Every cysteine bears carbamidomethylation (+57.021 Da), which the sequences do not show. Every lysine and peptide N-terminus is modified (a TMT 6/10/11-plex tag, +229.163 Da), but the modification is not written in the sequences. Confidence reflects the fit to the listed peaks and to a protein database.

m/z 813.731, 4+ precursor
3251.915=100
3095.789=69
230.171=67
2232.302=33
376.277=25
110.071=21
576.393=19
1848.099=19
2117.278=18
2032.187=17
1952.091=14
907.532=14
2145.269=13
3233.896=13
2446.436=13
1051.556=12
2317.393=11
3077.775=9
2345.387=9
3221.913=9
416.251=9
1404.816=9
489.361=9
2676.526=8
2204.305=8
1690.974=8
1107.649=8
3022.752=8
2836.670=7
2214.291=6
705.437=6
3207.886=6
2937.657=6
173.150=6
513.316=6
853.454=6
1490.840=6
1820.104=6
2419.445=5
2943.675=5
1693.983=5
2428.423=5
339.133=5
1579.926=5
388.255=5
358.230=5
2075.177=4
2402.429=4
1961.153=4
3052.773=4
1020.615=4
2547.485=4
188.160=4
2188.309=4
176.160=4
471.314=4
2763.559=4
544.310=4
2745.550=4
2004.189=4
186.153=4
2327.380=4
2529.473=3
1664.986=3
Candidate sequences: {"WGASTATTQKKPSISITTESLK": 0.99}
PTMs: only the fixed ones
Intensity explained: 65%
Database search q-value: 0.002
Protein match: Apoptotic chromatin condensation inducer in the nucleus (ACIN1, Q9UKV3)
Protein positions: 851-872
Organism: Homo sapiens
Fragment annotation: 230.171 (whole tag); 376.277 (y1); 388.255 (a1); 416.251 (b1); 489.361 (y2); 544.310 (b3); 576.393 (y3); 705.437 (y4); 907.532 (y6); 1020.615 (y7); 1107.649 (y8); 1404.816 (y11); 1490.840 (b10); 1820.104 (a11); 1848.099 (b11); 2004.189 (a13); 2032.187 (b13); 2117.278 (a14); 2145.269 (b14); 2204.305 (a15); 2214.291 (b15-H2O); 2232.302 (b15); 2317.393 (a16); 2327.380 (b16-H2O); 2345.387 (b16); 2428.423 (b17-H2O); 2446.436 (b17); 2529.473 (b18-H2O); 2547.485 (b18); 2676.526 (b19); 2745.550 (b20-H2O); 2763.559 (b20); 2836.670 (y21); 3251.915 (p)

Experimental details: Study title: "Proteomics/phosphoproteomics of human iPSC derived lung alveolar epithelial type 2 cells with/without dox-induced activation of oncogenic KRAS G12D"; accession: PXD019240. The sample is from Homo sapiens. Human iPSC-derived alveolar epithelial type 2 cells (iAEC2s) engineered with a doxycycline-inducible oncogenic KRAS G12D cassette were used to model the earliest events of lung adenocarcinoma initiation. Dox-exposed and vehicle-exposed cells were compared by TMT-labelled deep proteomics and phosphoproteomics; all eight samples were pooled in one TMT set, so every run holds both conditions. The sample: strain: iPSC line with NKX2-1 GFP and SFTPC tdTomato reporters; material: iPSC-derived alveolar epithelial type 2 cells; genotype: doxycycline-inducible KRAS G12D in AAVS1; extract: whole proteome; tmt mix: doxycycline vs vehicle. Proteolytic enzyme: trypsin. Acquisition was done on Q Exactive HF-X. The peak lists were processed by MaxQuant, which moves fragments of known charge to their 1+ m/z.